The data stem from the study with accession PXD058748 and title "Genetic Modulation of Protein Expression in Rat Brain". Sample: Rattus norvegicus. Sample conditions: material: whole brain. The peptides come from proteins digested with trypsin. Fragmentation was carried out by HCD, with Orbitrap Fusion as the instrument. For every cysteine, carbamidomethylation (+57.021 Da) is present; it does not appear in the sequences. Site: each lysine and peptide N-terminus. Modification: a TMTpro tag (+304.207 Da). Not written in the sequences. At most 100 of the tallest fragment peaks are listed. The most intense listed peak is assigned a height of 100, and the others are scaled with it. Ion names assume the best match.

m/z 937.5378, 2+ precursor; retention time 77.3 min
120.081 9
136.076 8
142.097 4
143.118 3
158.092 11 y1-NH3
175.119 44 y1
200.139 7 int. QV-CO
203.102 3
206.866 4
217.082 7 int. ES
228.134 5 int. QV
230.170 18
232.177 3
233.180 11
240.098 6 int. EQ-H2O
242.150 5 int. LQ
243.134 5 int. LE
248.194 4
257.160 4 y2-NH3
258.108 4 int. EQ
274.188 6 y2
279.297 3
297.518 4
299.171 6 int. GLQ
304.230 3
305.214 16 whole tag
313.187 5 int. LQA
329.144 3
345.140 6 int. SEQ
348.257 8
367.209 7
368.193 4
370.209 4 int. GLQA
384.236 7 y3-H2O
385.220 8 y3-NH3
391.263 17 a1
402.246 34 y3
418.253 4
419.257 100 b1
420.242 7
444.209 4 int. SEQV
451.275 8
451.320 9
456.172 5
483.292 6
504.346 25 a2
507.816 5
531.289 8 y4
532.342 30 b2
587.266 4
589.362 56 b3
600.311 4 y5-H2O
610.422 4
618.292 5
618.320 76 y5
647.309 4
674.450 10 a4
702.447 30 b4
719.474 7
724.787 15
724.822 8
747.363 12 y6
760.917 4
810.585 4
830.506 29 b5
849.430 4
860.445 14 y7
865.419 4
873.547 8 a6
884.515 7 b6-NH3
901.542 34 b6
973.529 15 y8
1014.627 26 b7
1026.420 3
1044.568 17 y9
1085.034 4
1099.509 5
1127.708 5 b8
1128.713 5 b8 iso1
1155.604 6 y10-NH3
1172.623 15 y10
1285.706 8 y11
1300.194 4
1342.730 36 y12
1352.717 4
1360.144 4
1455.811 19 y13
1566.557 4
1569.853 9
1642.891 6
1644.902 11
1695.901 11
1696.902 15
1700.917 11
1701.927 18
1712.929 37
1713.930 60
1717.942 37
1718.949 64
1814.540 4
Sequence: NLGLQALLESEQVR
How sure: 0.99
Modifications: only the fixed ones; Elemental formula: C75[13C]7H141N21[15N]2O26; Matched intensity: 61%; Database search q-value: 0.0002; Neutral mass: 1873.061 Da